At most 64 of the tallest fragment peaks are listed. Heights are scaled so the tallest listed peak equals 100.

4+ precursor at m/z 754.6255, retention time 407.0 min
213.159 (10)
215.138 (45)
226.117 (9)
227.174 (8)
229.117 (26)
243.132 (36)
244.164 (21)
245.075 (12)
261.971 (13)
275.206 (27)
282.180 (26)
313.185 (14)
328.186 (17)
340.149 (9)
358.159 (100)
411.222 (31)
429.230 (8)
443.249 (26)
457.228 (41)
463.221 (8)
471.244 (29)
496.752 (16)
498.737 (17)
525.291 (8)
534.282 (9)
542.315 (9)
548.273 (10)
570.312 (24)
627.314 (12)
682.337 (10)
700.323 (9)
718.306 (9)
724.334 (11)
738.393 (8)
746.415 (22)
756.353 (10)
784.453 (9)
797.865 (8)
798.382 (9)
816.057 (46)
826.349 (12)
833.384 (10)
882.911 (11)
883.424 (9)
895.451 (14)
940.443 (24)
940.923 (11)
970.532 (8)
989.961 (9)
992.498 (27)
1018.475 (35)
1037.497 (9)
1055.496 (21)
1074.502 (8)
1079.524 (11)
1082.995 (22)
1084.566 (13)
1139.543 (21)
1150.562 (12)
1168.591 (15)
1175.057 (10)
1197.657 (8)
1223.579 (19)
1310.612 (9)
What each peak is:
| m/z | ion |
|---|---|
| 275.206 | y2 |
| 534.282 | y5 |
| 798.382 | y7 |
| 895.451 | y8 |
| 992.498 | y9 |
| 496.752 | y9++ |
| 1079.524 | y10 |
| 1150.562 | y11 |
| 1310.612 | y12 |
| 724.334 | y13++ |
| 797.865 | y14++ |
| 833.384 | y15++ |
| 882.911 | y16++ |
| 940.443 | y17++ |
| 989.961 | y18++ |
| 1018.475 | y19++ |
| 1082.995 | y20++ |
| 1139.543 | y21++ |
| 1175.057 | y22++ |
| 1223.579 | y23++ |
| 816.057 | y23+++ |
| 243.132 | b2 |
| 358.159 | b3 |
| 471.244 | b4 |
| 570.312 | b5 |
| 738.393 | b7 |
| 1074.502 | y20-NH3++ |
| 340.149 | b3-H2O |
| 215.138 | a2 |
| 443.249 | a4 |
| 542.315 | a5 |
| 213.159 | LV internal |
| 229.117 | DL internal |
| 245.075 | ED internal |
| 282.180 | PAL internal |
| 328.186 | DLV internal |
| 411.222 | PALE internal |
| 457.228 | EDLV internal |
Best hit: IEDLVPALEGVDVAFHC(cam)ASPPYTSGDKK - confident, 99%
PTMs: carbamidomethylation on C17 | Chemical formula: C134H207N33O44S | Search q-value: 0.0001 | Protein match: Sterol-4-alpha-carboxylate 3-dehydrogenase, decarboxylating (TRIADDRAFT_56172, B3RXD7) | Protein positions: 54-81 | Neutral mass: 3014.473 Da | Stretches of unproven order: I1-E2, Y22-T23, S24-D26
Probable second peptide in the scan: AEQEKNPQAVIDALEFFDAK, 3+, precursor 755.05. Ions: y5 627.314, b6 700.323, y6 756.353, y9 1055.496

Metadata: Derived from Trichoplax sp. H2. The sample: material: whole animals. The proteins were cleaved with trypsin. Acquisition: HCD on Q Exactive.